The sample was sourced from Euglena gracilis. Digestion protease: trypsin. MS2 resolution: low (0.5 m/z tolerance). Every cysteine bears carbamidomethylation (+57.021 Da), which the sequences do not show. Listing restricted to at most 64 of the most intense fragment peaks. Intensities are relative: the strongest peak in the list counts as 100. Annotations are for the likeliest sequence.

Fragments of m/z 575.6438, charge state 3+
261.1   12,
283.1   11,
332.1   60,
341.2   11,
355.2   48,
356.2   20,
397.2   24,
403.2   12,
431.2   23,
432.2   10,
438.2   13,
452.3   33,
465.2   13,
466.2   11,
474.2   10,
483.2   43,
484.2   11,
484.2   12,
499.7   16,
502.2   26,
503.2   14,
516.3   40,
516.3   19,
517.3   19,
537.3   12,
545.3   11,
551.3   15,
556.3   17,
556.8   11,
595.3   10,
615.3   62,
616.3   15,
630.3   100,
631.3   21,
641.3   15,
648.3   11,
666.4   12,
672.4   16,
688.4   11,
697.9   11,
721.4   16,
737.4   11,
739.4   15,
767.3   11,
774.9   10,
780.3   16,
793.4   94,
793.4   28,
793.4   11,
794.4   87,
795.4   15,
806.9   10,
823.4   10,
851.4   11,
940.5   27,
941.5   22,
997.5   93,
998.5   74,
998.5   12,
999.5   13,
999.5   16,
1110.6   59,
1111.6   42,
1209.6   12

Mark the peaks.
355.2 = y(3) +HAK, 483.2 = y(4) +Q, 630.3 = y(5) +F, 793.4 = y(6) +Y, 397.2 = y(6)++, 940.5 = y(7) +F, 997.5 = y(8) +G, 499.7 = y(8)++, 1110.6 = y(9) +L, 556.3 = y(9)++, 1209.6 = y(10) +V, 641.3 = y(11)++ +A, 697.9 = y(12)++ +I, 806.9 = y(14)++ +AM[+15.9949], 332.1 = b(3) +LAM[+15.9949], 516.3 = b(5) +IA, 615.3 = b(6) +V, 465.2 = y(4)-H2O or y(12)+++, 484.2 = y(4) iso1, 616.3 = b(6) iso1, 631.3 = y(5) iso1, 998.5 = y(8) iso1, 1111.6 = y(9) iso1

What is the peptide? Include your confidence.
LAM[+15.9949]IAVLGFYFQHAK (very high)

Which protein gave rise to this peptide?
Chloroplast light-harvesting complex I protein (Lhca9, A8HPE0), residues 116 to 130.

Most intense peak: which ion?
m/z 630.3 is identified as y(5), representing the last 5 residues (FQHAK), charge 1+.

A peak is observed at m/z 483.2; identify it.
The signal at m/z 483.2 corresponds to y(4), namely the last 4 residues (QHAK), charge 1+.